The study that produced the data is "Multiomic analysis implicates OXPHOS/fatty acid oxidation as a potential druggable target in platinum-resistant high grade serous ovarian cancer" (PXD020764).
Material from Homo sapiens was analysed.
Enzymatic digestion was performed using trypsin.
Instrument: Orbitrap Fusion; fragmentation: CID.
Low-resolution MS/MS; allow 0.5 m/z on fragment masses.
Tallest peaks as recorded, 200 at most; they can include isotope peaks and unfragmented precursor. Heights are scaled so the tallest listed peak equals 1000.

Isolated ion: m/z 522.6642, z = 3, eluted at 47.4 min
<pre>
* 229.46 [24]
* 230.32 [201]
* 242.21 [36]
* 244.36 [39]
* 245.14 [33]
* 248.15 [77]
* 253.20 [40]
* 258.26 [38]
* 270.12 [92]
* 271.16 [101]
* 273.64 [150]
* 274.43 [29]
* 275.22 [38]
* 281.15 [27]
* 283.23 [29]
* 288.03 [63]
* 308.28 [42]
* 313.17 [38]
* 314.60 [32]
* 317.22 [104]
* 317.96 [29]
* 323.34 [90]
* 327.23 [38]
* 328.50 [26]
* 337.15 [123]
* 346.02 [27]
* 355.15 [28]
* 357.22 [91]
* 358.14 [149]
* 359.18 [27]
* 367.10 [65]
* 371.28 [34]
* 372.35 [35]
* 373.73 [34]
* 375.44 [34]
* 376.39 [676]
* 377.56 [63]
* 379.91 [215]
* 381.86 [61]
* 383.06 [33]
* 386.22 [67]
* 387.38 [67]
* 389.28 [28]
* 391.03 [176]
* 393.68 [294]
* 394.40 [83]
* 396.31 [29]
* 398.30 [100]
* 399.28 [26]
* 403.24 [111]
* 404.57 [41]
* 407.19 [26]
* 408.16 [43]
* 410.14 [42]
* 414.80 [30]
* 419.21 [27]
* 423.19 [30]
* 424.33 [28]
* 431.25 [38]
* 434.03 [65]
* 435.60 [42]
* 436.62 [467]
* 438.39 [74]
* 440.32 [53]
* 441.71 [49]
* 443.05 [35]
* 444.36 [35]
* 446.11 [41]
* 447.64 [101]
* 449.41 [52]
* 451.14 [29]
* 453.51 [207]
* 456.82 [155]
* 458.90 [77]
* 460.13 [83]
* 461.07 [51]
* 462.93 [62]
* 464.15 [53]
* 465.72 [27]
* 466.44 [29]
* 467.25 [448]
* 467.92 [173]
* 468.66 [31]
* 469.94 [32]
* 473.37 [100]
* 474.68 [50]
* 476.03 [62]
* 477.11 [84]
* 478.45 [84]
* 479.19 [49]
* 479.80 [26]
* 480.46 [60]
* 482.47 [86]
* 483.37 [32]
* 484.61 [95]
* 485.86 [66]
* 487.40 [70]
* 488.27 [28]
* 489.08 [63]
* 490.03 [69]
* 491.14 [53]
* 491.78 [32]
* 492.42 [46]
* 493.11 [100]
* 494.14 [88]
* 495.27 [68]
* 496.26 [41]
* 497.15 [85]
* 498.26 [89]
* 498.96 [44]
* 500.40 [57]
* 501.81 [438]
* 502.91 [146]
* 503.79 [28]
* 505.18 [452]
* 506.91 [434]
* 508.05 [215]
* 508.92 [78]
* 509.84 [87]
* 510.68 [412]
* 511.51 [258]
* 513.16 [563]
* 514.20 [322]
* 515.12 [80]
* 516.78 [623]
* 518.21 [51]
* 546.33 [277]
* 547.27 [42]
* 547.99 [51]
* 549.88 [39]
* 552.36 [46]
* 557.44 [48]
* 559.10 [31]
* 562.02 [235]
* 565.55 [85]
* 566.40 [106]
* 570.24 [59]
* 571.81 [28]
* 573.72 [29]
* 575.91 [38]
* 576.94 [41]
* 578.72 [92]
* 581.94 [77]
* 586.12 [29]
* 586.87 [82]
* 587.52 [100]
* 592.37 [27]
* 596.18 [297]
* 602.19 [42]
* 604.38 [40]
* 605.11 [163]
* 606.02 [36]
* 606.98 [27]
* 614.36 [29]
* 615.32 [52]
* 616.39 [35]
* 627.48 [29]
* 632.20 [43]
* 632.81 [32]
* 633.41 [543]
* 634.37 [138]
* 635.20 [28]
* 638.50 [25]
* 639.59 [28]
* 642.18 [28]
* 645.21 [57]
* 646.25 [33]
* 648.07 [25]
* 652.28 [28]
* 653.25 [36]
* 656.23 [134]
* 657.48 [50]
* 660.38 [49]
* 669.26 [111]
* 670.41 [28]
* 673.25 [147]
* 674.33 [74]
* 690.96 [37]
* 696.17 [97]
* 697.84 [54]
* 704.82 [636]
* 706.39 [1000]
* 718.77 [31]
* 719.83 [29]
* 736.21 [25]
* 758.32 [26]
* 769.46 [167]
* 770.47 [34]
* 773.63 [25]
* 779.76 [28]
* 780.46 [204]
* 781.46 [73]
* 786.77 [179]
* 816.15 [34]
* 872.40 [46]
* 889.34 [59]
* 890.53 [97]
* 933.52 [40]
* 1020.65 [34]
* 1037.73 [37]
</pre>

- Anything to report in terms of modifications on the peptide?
  Yes, it carries a TMT 6/10/11-plex tag on the N-terminus, acetylation on K8 and a TMT 6/10/11-plex tag on K9.

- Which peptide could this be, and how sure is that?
  [+229.1629]-RTSVLFSK[+42.0106]K[+229.1629]
How sure: almost certain

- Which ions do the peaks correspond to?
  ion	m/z
b4 2+	337.15
y1	376.39
y1 iso1	377.56
b1	386.22
y4 2+	391.03
b5 2+	393.68
y5 2+	447.64
b6 2+	467.25
b2	487.40
b2 iso1	488.27
y6 2+	497.15
b7-H2O 2+	501.81
b7 2+	510.68
precursor-H2O 3+	516.78
y2 or a3	546.33
b8 2+	596.18
y3	633.41
y3 iso1	634.37
b4	673.25
b4 iso1	674.33
y4	780.46
y4 iso1	781.46
b7	1020.65

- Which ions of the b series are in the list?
  b1, b2, b4, b5, b6, b7 and b8.

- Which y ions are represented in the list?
  y1, y3, y4, y5 and y6.

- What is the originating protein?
  Peregrin (BRPF1, P55201), residues 889 to 897.

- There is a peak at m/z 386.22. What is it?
  The ion b1 accounts for m/z 386.22: the first residue (R), charge 1+.